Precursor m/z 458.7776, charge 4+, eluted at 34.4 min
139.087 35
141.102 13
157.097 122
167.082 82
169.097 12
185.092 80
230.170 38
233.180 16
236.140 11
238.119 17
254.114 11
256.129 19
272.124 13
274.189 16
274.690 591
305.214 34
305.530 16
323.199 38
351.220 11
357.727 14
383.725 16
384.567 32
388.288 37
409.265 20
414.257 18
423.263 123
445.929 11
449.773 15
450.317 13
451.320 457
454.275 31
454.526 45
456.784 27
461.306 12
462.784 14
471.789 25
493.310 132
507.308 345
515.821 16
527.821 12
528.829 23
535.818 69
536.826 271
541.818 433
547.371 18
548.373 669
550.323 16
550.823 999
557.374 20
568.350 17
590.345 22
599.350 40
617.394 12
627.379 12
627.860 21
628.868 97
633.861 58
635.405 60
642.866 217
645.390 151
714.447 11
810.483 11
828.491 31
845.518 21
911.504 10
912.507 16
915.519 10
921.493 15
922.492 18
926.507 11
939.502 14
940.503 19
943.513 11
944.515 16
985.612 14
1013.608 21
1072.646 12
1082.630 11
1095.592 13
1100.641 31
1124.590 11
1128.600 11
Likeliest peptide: [+304.2071]-RLPSSPASPSPK[+304.2071] (0.99)
Mods: a TMTpro tag on the N-terminus and a TMTpro tag on K12
Calculated mass: 1831.0813 Da
Precursor mass error: +0.0 ppm
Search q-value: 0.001
Residues whose order the peaks leave open: R1-S5
Annotation:
y1	451.320
y2	548.373
y2^2	274.690
y3	635.405
b5	845.518
b5^2	423.263
b6^2	471.789
b7	1013.608
b7^2	507.308
b8	1100.641
b8^2	550.823
b9^2	599.350
b10^2	642.866
y3-18	617.394
y4-18	714.447
y4-18^2	357.727
b2-17	557.374
b5-17	828.491
b5-18^2	414.257
b6-18^2	462.784
b8-18	1082.630
b8-18^2	541.818
b9-18^2	590.345
b10-18^2	633.861
a7	985.612
a8	1072.646
precursor-18^4	454.275
precursor-17^4	454.526
PA-28 internal	141.102
PS-28 internal	157.097
PS-18 internal	167.082
PA internal	169.097
PS internal	185.092
SPA-18 internal	238.119
PSS-18 internal	254.114
SPA internal	256.129
PSS internal	272.124
cleaved tag	305.214

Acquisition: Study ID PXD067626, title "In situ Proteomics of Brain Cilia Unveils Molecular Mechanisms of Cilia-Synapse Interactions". The sample was obtained from Mus musculus. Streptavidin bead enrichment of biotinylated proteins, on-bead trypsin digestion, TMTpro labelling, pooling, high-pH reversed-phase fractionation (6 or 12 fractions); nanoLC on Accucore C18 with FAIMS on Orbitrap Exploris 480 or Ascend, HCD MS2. Conditions of this sample: extract: streptavidin-enriched biotinylated proteins; fraction: fraction 11. Cleaved with trypsin. Method used for fragmentation: HCD.